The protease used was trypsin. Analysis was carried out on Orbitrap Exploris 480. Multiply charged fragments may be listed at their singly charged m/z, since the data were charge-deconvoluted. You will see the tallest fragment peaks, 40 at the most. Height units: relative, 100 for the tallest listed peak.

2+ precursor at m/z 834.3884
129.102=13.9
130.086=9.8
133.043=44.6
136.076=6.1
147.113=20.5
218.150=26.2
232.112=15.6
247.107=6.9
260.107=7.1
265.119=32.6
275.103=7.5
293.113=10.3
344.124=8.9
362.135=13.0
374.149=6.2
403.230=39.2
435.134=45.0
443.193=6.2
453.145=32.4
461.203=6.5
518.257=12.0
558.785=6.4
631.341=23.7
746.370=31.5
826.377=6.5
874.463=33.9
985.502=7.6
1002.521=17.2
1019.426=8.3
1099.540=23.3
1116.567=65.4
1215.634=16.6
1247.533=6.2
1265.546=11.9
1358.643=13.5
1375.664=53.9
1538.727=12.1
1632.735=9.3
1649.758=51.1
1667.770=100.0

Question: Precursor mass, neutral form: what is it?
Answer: It comes to 1666.762 Da, via (m/z − 1.00728) × 2.

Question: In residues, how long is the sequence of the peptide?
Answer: 14 residues.

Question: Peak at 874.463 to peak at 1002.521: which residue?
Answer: Difference 128.058, in line with glutamine (Q) (residue mass 128.059).

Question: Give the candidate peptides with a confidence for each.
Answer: EYC[+57.0215]VNQKDLN[+0.9840]GQAK, probability 99%

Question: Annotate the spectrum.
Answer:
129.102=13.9 [y1-H2O]
130.086=9.8 [y1-NH3]
133.043=44.6 [immonium C(cam)]
136.076=6.1 [immonium Y]
147.113=20.5 [y1]
218.150=26.2 [y2]
232.112=15.6 [int C[+57.0215]V-CO]
247.107=6.9 [?]
260.107=7.1 [int C[+57.0215]V]
265.119=32.6 [a2]
275.103=7.5 [b2-H2O]
293.113=10.3 [b2]
344.124=8.9 [?]
362.135=13.0 [?]
374.149=6.2 [int C[+57.0215]VN]
403.230=39.2 [y4]
435.134=45.0 [b3-H2O]
443.193=6.2 [?]
453.145=32.4 [b3]
461.203=6.5 [?]
518.257=12.0 [y5]
558.785=6.4 [y10^2]
631.341=23.7 [y6]
746.370=31.5 [y7]
826.377=6.5 [?]
874.463=33.9 [y8]
985.502=7.6 [y9-NH3]
1002.521=17.2 [y9]
1019.426=8.3 [b8-H2O]
1099.540=23.3 [y10-NH3]
1116.567=65.4 [y10]
1215.634=16.6 [y11]
1247.533=6.2 [b10-H2O]
1265.546=11.9 [b10]
1358.643=13.5 [y12-NH3]
1375.664=53.9 [y12]
1538.727=12.1 [y13]
1632.735=9.3 [?]
1649.758=51.1 [?]
1667.770=100.0 [parent]